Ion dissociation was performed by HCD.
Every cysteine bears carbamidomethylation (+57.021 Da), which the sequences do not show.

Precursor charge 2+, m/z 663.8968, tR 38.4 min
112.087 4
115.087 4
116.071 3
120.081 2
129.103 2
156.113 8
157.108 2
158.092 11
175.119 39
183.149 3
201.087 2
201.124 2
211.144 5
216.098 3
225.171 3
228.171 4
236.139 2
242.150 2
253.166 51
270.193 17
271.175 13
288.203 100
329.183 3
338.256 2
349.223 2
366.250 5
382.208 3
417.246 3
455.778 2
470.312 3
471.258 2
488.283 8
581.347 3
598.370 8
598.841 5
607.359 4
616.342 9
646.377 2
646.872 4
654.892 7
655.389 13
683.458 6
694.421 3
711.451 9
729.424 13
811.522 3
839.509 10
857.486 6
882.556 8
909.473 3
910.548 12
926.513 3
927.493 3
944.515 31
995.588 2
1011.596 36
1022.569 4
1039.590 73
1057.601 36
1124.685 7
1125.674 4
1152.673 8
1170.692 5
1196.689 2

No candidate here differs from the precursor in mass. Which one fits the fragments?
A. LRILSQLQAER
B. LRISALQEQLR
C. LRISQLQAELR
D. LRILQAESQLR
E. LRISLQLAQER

C, which is LRISQLQAELR. Matching the b and y ions to the spectrum gives 8 for A, 11 for B, 19 for C, 8 for D and 10 for E.

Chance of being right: 0.99
Assignments: 112.087 = immonium R-NH3, 157.108 = y1-H2O+, 158.092 = y1-NH3+, 175.119 = y1+, 201.087 = AE internal, 201.124 = IS internal, 216.098 = SQ internal, 242.150 = QL internal, 253.166 = b2-NH3+, 270.193 = b2+, 271.175 = y2-NH3+, 288.203 = y2+, 329.183 = ISQ internal, 366.250 = b3-NH3+, 417.246 = y3+, 455.778 = b8++, 470.312 = b4+, 471.258 = y4-NH3+, 488.283 = y4+, 581.347 = b5-NH3+, 598.370 = b5+, 598.841 = y10-NH3++, 607.359 = y10++, 616.342 = y5+, 654.892 = p-H2O++, 655.389 = p-NH3++, 683.458 = a6+, 694.421 = b6-NH3+, 711.451 = b6+, 729.424 = y6+, 839.509 = b7+, 857.486 = y7+, 882.556 = a8+, 910.548 = b8+, 926.513 = y8-H2O+, 927.493 = y8-NH3+, 944.515 = y8+, 1011.596 = a9+, 1022.569 = b9-NH3+, 1039.590 = b9+, 1057.601 = y9+, 1124.685 = a10+, 1152.673 = b10+